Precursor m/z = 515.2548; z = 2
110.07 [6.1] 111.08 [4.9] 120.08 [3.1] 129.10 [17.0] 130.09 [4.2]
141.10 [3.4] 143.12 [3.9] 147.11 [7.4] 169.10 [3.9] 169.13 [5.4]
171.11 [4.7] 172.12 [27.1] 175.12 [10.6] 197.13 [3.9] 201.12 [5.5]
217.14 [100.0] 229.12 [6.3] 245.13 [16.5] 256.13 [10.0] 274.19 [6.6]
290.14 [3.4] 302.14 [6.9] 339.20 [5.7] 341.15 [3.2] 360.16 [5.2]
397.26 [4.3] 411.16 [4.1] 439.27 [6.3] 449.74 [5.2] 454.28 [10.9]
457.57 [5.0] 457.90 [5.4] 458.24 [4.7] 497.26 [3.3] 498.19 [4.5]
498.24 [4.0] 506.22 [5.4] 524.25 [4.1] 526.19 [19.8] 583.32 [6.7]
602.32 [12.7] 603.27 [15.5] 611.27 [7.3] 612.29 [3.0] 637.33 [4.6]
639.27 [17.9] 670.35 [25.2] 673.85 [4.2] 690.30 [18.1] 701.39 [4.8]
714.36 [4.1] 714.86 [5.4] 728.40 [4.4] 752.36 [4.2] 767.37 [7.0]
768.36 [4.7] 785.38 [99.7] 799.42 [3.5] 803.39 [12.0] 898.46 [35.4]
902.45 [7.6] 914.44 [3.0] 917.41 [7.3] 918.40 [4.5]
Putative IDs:
#1 MLDSEGHIK	high
Modifications: none; Share of listed intensity explained: 54%; Bonds covered: 7 of 8
Fragment assignments: y1 = 147.11; y3 = 397.26; y4 = 454.28; y5 = 583.32; y6 = 670.35; y7 = 785.38; y8 = 898.46; y8²⁺ = 449.74; b2 = 245.13; b3 = 360.16; y1-H2O = 129.10; y1-NH3 = 130.09; y7-H2O = 767.37; y7-NH3 = 768.36; a2 = 217.14; int. LD-CO = 201.12; int. LD = 229.12; int. SEGH = 411.16; immonium H = 110.07

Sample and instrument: The sample originates from Homo sapiens. Ion dissociation was performed by HCD.